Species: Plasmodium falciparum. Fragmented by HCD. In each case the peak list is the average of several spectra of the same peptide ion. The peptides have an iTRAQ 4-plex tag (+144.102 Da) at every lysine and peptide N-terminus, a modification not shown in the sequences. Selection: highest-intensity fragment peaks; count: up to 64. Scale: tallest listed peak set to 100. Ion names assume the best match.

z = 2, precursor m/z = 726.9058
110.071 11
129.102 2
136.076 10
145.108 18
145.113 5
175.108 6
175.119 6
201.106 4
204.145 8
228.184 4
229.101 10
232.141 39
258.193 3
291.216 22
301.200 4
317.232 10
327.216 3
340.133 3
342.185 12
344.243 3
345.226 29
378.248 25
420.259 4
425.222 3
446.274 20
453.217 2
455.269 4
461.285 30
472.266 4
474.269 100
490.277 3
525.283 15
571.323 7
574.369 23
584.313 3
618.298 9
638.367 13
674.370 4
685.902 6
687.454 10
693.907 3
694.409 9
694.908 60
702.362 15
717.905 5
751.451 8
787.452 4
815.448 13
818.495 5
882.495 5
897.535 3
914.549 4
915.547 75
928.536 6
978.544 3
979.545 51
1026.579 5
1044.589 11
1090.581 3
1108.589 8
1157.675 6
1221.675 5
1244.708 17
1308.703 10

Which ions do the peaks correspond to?
145.108 is cleaved tag | 201.106 is PM-CO internal | 204.145 is a_1 | 229.101 is PM internal | 232.141 is b_1 | 291.216 is y_1 | 317.232 is a_2 | 327.216 is b_2-H2O | 342.185 is PMI internal | 345.226 is b_2 | 378.248 is y_2 | 446.274 is a_3 | 455.269 is PMII internal | 461.285 is y_3-CH4SO | 474.269 is b_3 | 490.277 is y_7²⁺ | 525.283 is y_3 | 571.323 is b_4 | 574.369 is y_4-CH4SO | 638.367 is y_4 | 674.370 is a_5 | 687.454 is y_5-CH4SO | 694.908 is parent-CH4SO²⁺ | 702.362 is b_5 | 717.905 is parent-H2O²⁺ | 751.451 is y_5 | 787.452 is a_6 | 815.448 is b_6 | 818.495 is y_6-CH4SO | 882.495 is y_6 | 915.547 is y_7-CH4SO | 928.536 is b_7 | 979.545 is y_7 | 1044.589 is y_8-CH4SO | 1090.581 is y_8-H2O | 1108.589 is y_8 | 1157.675 is y_9-CH4SO | 1221.675 is y_9

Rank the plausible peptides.
SIEPMIIM[Oxidation]SK
How sure: 0.99

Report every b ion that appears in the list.
b1, b2, b3, b4, b5, b6 and b7.

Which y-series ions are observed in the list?
y1, y2, y3, y4, y5, y6, y7, y8 and y9.

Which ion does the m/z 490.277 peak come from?
The ion y_7²⁺ accounts for m/z 490.277: the last 7 residues (PMIIMSK), charge 2+.